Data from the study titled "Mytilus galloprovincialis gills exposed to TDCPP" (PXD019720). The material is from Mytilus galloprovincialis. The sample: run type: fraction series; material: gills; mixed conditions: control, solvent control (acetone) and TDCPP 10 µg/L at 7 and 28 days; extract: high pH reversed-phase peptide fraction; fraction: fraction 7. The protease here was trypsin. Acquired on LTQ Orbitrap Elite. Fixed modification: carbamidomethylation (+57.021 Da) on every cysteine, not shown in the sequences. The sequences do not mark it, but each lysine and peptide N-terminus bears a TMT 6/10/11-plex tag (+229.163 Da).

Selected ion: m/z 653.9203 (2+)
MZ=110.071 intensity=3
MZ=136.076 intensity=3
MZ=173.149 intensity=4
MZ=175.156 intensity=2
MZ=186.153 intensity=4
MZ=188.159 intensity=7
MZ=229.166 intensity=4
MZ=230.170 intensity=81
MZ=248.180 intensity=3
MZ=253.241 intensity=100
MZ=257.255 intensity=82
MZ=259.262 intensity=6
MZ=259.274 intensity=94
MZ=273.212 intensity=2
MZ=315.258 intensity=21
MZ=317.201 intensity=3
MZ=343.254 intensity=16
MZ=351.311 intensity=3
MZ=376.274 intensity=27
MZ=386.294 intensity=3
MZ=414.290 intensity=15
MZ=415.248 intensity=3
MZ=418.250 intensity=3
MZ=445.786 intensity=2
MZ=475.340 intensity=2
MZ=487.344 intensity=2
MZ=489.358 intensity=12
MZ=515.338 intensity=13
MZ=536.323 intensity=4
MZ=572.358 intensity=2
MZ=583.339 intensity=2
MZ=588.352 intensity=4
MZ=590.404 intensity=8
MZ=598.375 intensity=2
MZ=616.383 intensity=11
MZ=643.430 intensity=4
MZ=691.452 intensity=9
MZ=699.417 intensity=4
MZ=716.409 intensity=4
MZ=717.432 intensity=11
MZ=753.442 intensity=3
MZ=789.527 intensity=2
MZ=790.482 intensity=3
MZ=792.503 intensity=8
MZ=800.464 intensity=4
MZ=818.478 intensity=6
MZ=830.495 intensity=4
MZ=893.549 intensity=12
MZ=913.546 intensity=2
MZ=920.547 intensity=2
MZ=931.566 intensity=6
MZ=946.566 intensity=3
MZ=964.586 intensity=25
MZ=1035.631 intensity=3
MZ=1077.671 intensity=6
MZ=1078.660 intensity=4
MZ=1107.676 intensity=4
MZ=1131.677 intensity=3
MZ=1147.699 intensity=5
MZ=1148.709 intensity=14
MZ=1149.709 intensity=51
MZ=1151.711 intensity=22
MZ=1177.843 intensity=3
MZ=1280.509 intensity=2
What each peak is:
mz,ion
230.170,intact tag
376.274,y1
964.586,y7
315.258,a1
343.254,b1
414.290,b2
515.338,b3
489.358,y2
893.549,y6
717.432,b5
616.383,b4
691.452,y4
590.404,y3
792.503,y5
818.478,b6
931.566,b7
800.464,b6-H2O
699.417,b5-H2O
386.294,a2
946.566,y7-H2O
790.482,a6
487.344,a3
598.375,b4-H2O
913.546,b7-H2O
Proposed sequence: IATTTTLK (confidence 99%)
Modified residues: only the fixed ones
Chemical formula: C53[13C]8H109N11[15N]2O17
Calculated mass: 1305.8273 Da
Precursor mass error: -1.0 ppm
Matched intensity: 39%
Bond coverage: 7 of 7
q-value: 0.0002
Protein match: Cilia- and flagella-associated protein 44 (MGAL_10B009366, A0A8B6HGZ8)
Protein positions: 1019-1026
Organism: Mytilus galloprovincialis
Residues the ladder does not order: none